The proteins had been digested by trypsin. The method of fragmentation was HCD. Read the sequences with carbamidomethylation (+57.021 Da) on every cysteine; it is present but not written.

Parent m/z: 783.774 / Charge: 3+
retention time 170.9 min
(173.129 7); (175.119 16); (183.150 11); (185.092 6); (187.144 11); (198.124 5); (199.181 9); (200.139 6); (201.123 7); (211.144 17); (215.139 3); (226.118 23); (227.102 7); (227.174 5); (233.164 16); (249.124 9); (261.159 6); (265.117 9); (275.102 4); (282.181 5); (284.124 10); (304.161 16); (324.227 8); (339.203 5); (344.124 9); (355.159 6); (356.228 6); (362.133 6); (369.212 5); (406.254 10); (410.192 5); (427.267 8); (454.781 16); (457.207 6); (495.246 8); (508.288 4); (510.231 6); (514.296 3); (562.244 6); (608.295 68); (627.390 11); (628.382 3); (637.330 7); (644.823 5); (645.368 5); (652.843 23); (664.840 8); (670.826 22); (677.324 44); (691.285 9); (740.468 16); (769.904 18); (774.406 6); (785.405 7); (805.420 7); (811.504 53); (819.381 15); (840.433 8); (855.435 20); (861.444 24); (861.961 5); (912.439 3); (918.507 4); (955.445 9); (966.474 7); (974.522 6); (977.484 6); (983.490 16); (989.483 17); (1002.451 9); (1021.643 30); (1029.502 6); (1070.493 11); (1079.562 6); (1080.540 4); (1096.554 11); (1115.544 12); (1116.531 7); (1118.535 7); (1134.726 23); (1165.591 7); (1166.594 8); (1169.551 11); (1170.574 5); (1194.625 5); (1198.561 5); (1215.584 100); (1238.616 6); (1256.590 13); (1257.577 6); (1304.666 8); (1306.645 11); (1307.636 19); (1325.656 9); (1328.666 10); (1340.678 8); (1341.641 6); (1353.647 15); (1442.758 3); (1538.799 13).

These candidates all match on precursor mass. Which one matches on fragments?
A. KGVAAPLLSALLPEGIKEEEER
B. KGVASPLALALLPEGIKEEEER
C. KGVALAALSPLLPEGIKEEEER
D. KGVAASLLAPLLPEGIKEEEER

Best fit: D

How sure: near certain, 99%
Ion assignments:
int SL-28: 173.129
y1: 175.119
int PL-28: 183.150
int LL-28: 199.181
int SL: 201.123
int PL: 211.144
int PE: 227.102
int LL: 227.174
int LAP: 282.181
int PEG: 284.124
y2: 304.161
int PLL: 324.227
b4-17: 339.203
b4: 356.228
b9^2+: 406.254
y6^2+: 410.192
b5: 427.267
b10^2+: 454.781
y8^2+: 495.246
b6: 514.296
y4: 562.244
y10^2+: 608.295
b7: 627.390
y11^2+: 664.840
y5: 691.285
b8: 740.468
y13^2+: 769.904
y14^2+: 805.420
b9: 811.504
y6: 819.381
y15^2+: 861.961
y16^2+: 918.507
y8: 989.483
b11: 1021.643
y9: 1118.535
b12: 1134.726
y10-17: 1198.561
y10: 1215.584
y11: 1328.666
y13: 1538.799